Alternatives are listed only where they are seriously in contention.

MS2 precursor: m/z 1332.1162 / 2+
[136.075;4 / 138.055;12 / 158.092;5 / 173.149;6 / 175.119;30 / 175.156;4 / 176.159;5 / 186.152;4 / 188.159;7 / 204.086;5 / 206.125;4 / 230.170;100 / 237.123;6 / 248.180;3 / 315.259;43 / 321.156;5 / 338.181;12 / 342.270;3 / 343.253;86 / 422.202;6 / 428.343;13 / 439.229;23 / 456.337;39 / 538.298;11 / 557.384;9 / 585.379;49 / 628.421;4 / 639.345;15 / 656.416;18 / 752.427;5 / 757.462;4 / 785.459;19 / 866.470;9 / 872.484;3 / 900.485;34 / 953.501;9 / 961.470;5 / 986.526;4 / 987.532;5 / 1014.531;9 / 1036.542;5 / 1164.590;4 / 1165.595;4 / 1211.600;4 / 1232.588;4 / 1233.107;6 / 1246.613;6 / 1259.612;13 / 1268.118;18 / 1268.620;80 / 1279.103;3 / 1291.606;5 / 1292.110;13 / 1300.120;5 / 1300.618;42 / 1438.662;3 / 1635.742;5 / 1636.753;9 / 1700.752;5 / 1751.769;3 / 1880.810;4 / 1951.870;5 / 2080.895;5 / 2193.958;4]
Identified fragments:
| m/z | ion |
|---|---|
| 175.119 | y1 +R |
| 338.181 | y2 +Y |
| 439.229 | y3 +T |
| 538.298 | y4 +V |
| 639.345 | y5 +T |
| 752.427 | y6 +I |
| 866.470 | y7 +N |
| 953.501 | y8 +S |
| 343.253 | b1 +[TMT6plex]-L |
| 456.337 | b2 +I |
| 585.379 | b3 +E |
| 656.416 | b4 +A |
| 785.459 | b5 +E |
| 900.485 | b6 +D |
| 1014.531 | b7 +N |
| 158.092 | y1-NH3 |
| 321.156 | y2-NH3 |
| 422.202 | y3-NH3 |
| 1036.542 | y9-CH4SO |
| 1164.590 | y10-CH4SO |
| 1438.662 | y12-CH4SO |
| 1211.600 | b9-CH4SO |
| 315.259 | a1 |
| 428.343 | a2 |
| 557.384 | a3 |
| 628.421 | a4 |
| 757.462 | a5 |
| 872.484 | a6 |
| 1300.120 | precursor-CH4SO(2+) |
| 136.075 | imm. Y |
| 230.170 | cleaved tag |
| 1165.595 | y10-CH4SO iso1 |
ID: [TMT6plex]-LIEAEDNM[Oxidation]NC[Carbamidomethyl]QM[Oxidation]SNITVTYR (firm, 99%)
Formula: C106[13C]4H180N29[15N]O40S3 | Theoretical neutral mass: 2662.2240 Da | Bond coverage: 15 of 19 | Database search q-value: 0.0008 | Observed mass: 2662.218 Da

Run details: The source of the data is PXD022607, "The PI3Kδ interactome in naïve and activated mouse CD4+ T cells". Derived from Mus musculus. Sample details: material: CD4+ T cell blasts; extract: streptavidin affinity purification; mixed: p110δ-AviTag vs control pull-down, unstimulated vs TCR-stimulated. The protease here was trypsin. Instrument: Q Exactive Plus, HCD.